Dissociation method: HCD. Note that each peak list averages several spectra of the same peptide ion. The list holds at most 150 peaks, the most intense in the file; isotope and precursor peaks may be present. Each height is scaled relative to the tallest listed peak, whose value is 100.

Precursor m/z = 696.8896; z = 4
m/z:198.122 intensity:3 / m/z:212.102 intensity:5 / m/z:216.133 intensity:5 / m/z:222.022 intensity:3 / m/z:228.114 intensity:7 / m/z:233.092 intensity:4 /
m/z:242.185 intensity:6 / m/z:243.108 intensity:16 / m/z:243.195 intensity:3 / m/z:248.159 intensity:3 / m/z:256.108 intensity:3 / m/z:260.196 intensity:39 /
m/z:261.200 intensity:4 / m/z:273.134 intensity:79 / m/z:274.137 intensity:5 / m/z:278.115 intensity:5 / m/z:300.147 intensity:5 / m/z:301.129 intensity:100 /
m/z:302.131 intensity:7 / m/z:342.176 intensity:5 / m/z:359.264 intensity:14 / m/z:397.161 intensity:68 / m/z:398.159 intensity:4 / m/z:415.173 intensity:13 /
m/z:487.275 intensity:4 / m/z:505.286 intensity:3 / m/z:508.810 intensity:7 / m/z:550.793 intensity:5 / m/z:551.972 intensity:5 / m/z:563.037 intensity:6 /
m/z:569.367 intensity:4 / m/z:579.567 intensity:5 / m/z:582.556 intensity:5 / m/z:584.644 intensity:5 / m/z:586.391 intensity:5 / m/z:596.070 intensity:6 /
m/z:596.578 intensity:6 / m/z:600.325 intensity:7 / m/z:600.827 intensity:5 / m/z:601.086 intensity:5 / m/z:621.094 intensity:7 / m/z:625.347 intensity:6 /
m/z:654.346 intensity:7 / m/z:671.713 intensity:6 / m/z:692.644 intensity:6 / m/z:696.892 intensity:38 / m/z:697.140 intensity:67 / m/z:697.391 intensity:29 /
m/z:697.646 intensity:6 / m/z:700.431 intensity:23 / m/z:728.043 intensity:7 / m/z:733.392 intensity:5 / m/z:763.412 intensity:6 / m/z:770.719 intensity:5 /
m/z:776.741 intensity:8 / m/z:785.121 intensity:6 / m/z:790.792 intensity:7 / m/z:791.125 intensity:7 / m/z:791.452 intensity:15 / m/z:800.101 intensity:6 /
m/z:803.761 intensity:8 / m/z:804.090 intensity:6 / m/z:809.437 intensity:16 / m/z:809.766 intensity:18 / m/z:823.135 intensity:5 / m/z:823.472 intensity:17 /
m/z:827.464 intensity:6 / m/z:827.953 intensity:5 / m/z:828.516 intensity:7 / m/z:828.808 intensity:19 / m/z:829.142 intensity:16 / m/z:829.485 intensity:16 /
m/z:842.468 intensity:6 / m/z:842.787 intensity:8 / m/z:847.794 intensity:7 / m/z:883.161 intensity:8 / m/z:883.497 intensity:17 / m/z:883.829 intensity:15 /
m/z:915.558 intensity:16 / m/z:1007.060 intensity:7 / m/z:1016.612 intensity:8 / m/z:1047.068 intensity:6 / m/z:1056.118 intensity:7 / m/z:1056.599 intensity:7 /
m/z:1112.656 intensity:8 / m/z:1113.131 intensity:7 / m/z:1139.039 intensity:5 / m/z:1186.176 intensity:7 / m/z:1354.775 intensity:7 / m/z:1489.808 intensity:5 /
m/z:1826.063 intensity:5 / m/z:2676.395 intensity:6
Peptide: HYNPSLKDRLTISKDTSKNQVVLK, secure
Formula: C122H206N36O38
Calculated mass: 2783.5294 Da
Fragment matches:
- 260.196: y(2)+
- 359.264: y(3)+
- 586.391: y(5)+
- 700.431: y(6)+
- 828.516: y(7)+
- 915.558: y(8)+
- 1016.612: y(9)+
- 508.810: y(9)++
- 790.792: y(21)+++
- 828.808: y(22)+++
- 883.161: y(23)+++
- 301.129: b(2)+
- 415.173: b(3)+
- 763.412: b(13)++
- 827.464: b(14)++
- 551.972: b(14)+++
- 809.437: b(21)+++
- 242.185: y(2)-H2O+
- 569.367: y(5)-NH3+
- 397.161: b(3)-H2O+
- 654.346: b(11)-H2O++
- 273.134: a(2)+
- 692.644: precursor-NH3++++
- 696.892: precursor++++
- 198.122: internal-SK-H2O
- 212.102: internal-NP
- 216.133: internal-SK
- 243.108: internal-NQ
- 278.115: internal-YN
- 342.176: internal-NQV
- 697.391: internal-PSLKDR
- 261.200: y(2)+ isotope
- 274.137: a(2)+ isotope
- 302.131: b(2)+ isotope
- 398.159: b(3)-H2O+ isotope
- 697.140: precursor++++ isotope
- 791.125: y(21)+++ isotope
- 791.452: y(21)+++ 2nd isotope
- 809.766: b(21)+++ isotope
- 827.953: b(14)++ isotope
- 829.142: y(22)+++ isotope
- 829.485: y(22)+++ 2nd isotope
- 883.497: y(23)+++ isotope
- 883.829: y(23)+++ 2nd isotope